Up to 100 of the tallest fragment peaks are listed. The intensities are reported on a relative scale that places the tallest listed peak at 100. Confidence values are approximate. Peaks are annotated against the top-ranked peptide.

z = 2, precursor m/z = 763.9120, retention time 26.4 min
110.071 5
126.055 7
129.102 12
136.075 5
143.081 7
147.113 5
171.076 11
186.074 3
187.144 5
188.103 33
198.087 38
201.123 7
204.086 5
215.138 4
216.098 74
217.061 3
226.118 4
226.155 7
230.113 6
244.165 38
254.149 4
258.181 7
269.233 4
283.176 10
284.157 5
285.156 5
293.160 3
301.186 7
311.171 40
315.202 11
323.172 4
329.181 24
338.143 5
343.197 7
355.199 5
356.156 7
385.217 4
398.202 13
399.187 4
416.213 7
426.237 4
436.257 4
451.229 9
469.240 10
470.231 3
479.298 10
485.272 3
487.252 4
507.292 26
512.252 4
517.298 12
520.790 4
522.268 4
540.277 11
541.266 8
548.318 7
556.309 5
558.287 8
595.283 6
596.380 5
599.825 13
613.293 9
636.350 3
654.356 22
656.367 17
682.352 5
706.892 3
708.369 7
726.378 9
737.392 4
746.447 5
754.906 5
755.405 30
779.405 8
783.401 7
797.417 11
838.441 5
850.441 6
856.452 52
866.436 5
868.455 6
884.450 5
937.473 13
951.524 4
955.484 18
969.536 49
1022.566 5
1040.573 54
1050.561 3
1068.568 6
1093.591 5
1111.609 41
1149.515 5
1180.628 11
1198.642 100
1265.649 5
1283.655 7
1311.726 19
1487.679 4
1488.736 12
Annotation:
147.11,y1 +K
244.17,y2 +P
315.20,y3 +A
517.30,y5 +TT
654.36,y6 +H
755.41,y7 +T
856.45,y8 +T
969.54,y9 +L
485.27,y9^2+
1040.57,y10 +A
520.79,y10^2+
1111.61,y11 +A
556.31,y11^2+
1198.64,y12 +S
599.83,y12^2+
1311.73,y13 +I
656.37,y13^2+
706.89,y14^2+ +T
216.10,b2 +NT
329.18,b3 +I
416.21,b4 +S
487.25,b5 +A
558.29,b6 +A
1283.66,b13
129.10,y1-H2O
226.16,y2-H2O
636.35,y6-H2O
737.39,y7-H2O
838.44,y8-H2O
951.52,y9-H2O
1022.57,y10-H2O
1093.59,y11-H2O
1180.63,y12-H2O
198.09,b2-H2O
311.17,b3-H2O
398.20,b4-H2O
399.19,b4-NH3
469.24,b5-H2O
540.28,b6-H2O
541.27,b6-NH3
1265.65,b13-H2O
682.35,b14-NH3^2+
188.10,a2
301.19,a3
754.91,parent-H2O^2+
143.08,int(AA)
187.14,int(TI-CO)
201.12,int(IS)
215.14,int(TI)
230.11,int(SAA)
343.20,int(ISAA)
110.07,imm H
Best match: NTISAALTTHTTAPK (99%)
Molecular formula: C65H111N19O23
Theoretical neutral mass: 1525.8100 Da
Precursor mass error: -0.4 ppm
Intensity explained: 73%
Protein: PDZ and LIM domain protein Zasp-like isoform X1 (LOC103515160, A0A3Q0J5P4)
Protein positions: 100-114
Species: Diaphorina citri
Observed mass: 1525.809 Da

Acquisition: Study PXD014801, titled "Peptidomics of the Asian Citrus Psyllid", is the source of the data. The sample was taken from Diaphorina citri. Enzyme field: none; sample not digested. Spectrometer: Orbitrap Fusion Lumos.